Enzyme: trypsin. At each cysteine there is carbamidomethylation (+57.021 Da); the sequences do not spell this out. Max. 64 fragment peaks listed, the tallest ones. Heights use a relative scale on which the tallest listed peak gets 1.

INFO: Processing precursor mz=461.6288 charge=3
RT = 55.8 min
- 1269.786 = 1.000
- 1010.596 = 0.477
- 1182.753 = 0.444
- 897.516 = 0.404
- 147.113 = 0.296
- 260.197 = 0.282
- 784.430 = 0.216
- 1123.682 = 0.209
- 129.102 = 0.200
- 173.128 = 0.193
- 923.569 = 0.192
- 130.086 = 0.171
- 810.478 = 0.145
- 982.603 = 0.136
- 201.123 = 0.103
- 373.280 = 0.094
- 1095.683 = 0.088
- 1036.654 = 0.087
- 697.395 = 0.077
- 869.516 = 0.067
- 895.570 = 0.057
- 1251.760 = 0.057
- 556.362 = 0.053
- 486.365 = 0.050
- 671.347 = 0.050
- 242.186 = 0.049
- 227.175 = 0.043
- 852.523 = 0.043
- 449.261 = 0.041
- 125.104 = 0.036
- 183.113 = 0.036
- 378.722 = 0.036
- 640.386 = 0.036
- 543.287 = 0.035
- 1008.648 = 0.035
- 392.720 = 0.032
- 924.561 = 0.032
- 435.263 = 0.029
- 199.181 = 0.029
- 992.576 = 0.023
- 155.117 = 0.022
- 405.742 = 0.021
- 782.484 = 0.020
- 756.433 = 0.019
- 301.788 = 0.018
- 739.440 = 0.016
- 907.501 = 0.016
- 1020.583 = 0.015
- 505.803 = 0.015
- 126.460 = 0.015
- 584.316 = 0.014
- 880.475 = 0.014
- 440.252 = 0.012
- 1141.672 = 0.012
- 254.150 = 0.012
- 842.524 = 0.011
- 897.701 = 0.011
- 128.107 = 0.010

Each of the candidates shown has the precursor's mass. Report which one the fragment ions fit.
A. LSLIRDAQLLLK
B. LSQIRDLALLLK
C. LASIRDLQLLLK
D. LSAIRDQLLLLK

D, i.e. LSAIRDQLLLLK.

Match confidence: 99%
Peak assignments:
147.113 → y1+ +K
260.197 → y2+ +L
373.280 → y3+ +L
486.365 → y4+ +L
556.362 → y9++
1182.753 → y10+ +A
1269.786 → y11+ +S
201.123 → b2+ +LS
784.430 → b7+
392.720 → b7++
897.516 → b8+ +L
449.261 → b8++
1010.596 → b9+ +L
505.803 → b9++
1123.682 → b10+ +L
129.102 → y1-H2O+
130.086 → y1-NH3+
242.186 → y2-H2O+
183.113 → b2-H2O+
254.150 → b3-H2O+
440.252 → b8-H2O++
173.128 → a2+
756.433 → a7+
869.516 → a8+
982.603 → a9+
1095.683 → a10+
199.181 → internal LL-CO
227.175 → internal LL